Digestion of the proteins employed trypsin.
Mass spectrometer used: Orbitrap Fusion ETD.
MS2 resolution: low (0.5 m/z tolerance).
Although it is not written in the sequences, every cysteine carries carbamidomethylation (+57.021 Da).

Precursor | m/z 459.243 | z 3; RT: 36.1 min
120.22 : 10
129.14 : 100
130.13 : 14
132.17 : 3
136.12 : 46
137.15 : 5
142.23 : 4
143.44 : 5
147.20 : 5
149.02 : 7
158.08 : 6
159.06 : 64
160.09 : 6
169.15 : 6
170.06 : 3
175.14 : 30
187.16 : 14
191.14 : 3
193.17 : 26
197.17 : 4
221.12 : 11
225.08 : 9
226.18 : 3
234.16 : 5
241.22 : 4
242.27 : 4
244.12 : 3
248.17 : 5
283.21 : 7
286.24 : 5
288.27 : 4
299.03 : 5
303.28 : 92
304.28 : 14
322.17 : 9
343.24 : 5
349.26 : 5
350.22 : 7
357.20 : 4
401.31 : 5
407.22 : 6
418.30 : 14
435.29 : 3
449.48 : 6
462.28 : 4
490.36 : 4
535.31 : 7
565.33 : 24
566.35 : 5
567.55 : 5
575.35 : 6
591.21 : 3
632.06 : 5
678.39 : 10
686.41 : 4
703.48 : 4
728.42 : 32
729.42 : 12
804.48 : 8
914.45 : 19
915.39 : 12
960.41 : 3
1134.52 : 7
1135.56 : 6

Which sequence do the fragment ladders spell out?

At charge 3+, a precursor m/z of 459.243 gives a neutral mass of 1374.707 Da.

The y ladder begins at 19.018 (water plus a proton) and is read from the C-terminus:
y1 175.14: +156.12 = R
y2 303.28: +128.14 = K/Q
y3 418.30: +115.02 = D
y4 565.33: +147.03 = F
y5 728.42: +163.09 = Y
y6 914.45: +186.03 = W
y8 1134.52: +220.07 = maybe G + Y; order not shown
Remainder from the last y ion to MH+: 241.19 = maybe K/Q + L/I; order not shown

Reading, N- to C-terminus: <gap 241.19><gap 220.07>WYFD(K/Q)R (unresolved stretches are given as masses).

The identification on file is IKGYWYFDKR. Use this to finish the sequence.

241.19: IK, 241.179 by calculation
220.07: GY, 220.085 by calculation
Calculated mass 1374.708 Da; observed 1374.707 Da.

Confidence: 0.99
Peak annotations:
120.22  F immonium
136.12  Y immonium
158.08  y(1)-NH3
159.06  W immonium
175.14  y(1)
225.08  b(2)-NH3
283.21  y(4)++
286.24  y(2)-NH3
303.28  y(2)
418.30  y(3)
462.28  b(4)
565.33  y(4)
566.35  y(4) iso1
632.06  y(9)++
728.42  y(5)
729.42  y(5) iso1
914.45  y(6)
915.39  y(6) iso1
1134.52  y(8)
1135.56  y(8) iso1